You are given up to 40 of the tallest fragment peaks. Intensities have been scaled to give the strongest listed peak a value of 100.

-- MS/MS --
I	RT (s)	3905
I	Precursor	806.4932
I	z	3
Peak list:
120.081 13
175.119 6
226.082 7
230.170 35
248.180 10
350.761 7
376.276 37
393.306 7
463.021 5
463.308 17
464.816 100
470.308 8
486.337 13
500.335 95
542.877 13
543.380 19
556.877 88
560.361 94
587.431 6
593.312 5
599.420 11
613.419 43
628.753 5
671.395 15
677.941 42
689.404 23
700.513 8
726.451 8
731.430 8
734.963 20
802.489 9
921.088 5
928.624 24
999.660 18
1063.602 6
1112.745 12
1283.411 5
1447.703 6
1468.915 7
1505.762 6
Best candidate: (+229.16)-K(+229.16)LIDALIENFLEPSK(+229.16), probability 0.99
Mods: a TMT 6/10/11-plex tag on the N-terminus, a TMT 6/10/11-plex tag on K1 and a TMT 6/10/11-plex tag on K15
Monoisotopic mass: 2416.4550 Da
Share of listed intensity explained: 84%
Bond coverage: 13 of 14
Peak labels: 120.081 (F immonium); 230.170 (tag ion); 350.761 (b2++); 376.276 (y1); 463.308 (y2); 464.816 (b4++); 500.335 (b5++); 556.877 (b6++); 560.361 (y3); 587.431 (b1); 613.419 (b7++); 671.395 (y4-H2O); 677.941 (b8++); 689.404 (y4); 700.513 (b2); 726.451 (b9-NH3++); 734.963 (b9++); 802.489 (y5); 928.624 (b4); 999.660 (b5); 1063.602 (y7); 1112.745 (b6); 1468.915 (b9)

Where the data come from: The sample is from Rattus norvegicus. Digestion protease: trypsin. Data were collected with HCD fragmentation on Orbitrap Fusion.